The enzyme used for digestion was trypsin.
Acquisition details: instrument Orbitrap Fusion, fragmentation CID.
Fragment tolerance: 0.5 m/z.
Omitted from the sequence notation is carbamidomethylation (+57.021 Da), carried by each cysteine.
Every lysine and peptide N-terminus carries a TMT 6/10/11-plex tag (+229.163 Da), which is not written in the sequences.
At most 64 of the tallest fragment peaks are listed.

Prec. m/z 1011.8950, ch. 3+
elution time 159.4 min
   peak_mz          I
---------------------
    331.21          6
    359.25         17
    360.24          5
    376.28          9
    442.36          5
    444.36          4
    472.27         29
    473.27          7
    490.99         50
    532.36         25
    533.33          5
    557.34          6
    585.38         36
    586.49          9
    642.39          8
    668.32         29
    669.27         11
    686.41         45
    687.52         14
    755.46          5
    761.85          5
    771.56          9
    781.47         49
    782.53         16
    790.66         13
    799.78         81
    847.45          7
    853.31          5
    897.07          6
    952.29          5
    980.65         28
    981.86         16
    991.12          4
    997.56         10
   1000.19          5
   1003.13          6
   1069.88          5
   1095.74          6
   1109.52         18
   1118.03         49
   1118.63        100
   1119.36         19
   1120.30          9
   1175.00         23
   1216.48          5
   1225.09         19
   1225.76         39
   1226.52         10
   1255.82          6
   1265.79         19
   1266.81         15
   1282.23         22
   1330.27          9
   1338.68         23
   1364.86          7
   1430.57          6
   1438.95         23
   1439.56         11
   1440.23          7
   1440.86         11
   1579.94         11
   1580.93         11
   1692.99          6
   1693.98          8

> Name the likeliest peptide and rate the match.
ELITIPDGSSVLGGTVGLDWFDRK
Confidence: high, 99%

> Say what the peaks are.
331.21  a1
359.25  b1
360.24  b1 13C
376.28  y1
444.36  a2
472.27  b2
473.27  b2 13C
490.99  y5 2+
532.36  y2
533.33  y2 13C
557.34  a3
585.38  b3
586.49  b3 13C
686.41  b4
687.52  b4 13C
761.85  y11 2+
771.56  a5
781.47  b5-H2O or y12-H2O 2+
790.66  y12 2+
847.45  y13 2+
980.65  y5
1003.13  y17-H2O 2+
1069.88  y18 2+
1095.74  y6
1118.03  y19 2+
1175.00  y20 2+
1225.09  y21 2+
1265.79  y8
1266.81  y8 13C
1338.68  y23 2+
1364.86  y9
1579.94  y12
1580.93  y12 13C
1692.99  y13

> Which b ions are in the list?
b1, b2, b3 and b4.